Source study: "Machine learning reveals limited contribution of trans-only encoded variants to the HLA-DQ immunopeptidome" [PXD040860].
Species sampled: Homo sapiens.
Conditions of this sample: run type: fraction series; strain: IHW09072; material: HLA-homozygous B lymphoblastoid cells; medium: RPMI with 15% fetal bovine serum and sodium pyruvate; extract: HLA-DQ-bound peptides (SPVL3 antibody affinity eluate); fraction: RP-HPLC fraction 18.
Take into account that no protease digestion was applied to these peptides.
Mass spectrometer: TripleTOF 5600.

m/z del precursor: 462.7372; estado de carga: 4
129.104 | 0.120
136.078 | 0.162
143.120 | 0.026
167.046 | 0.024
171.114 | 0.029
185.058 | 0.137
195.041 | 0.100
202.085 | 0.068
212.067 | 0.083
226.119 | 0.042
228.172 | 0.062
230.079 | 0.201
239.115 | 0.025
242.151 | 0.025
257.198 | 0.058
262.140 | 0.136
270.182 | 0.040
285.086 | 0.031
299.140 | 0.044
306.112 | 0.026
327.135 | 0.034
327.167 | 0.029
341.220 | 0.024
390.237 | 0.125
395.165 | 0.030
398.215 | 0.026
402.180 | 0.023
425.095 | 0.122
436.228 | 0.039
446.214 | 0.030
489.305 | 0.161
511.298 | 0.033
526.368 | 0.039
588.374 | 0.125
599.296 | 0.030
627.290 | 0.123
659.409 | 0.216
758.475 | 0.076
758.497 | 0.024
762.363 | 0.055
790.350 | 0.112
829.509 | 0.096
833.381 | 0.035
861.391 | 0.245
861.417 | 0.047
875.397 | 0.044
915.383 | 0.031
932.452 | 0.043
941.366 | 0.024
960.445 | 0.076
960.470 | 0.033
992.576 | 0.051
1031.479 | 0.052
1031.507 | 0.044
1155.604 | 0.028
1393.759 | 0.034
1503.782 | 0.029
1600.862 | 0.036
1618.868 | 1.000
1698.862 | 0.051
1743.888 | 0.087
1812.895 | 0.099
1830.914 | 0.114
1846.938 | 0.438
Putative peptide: DNPQTHYYAVAVVKKD (very high)
Modifications: none | Elemental formula: C83H126N22O26 | Calculated monoisotopic mass: 1846.9214 Da | Bond coverage: 11 of 15 | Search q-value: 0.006 | Protein: Serotransferrin (TF, Q29443) | Taxon: Bos taurus | Observed mass: 1846.920 Da
Ion assignments: 136.08: immonium Y; 143.12: internal AV-28; 171.11: internal AV; 202.09: a_2; 212.07: b_2-18; 226.12: internal PQ; 228.17: internal VK; 230.08: b_2; 239.12: internal TH; 242.15: internal AVA; 257.20: internal KK; 262.14: y_2; 270.18: internal VAV; 299.14: a_3; 327.14: b_3; 327.17: internal PQT; 341.22: internal AVAV; 390.24: y_3; 402.18: internal THY; 489.31: y_4; 588.37: y_5; 627.29: internal PQTHY; 659.41: y_6; 758.48: y_7; 790.35: internal PQTHYY; 829.51: y_8; 992.58: y_9; 1393.76: y_12; 1503.78: y_13-18; 1600.86: y_14-18; 1618.87: y_14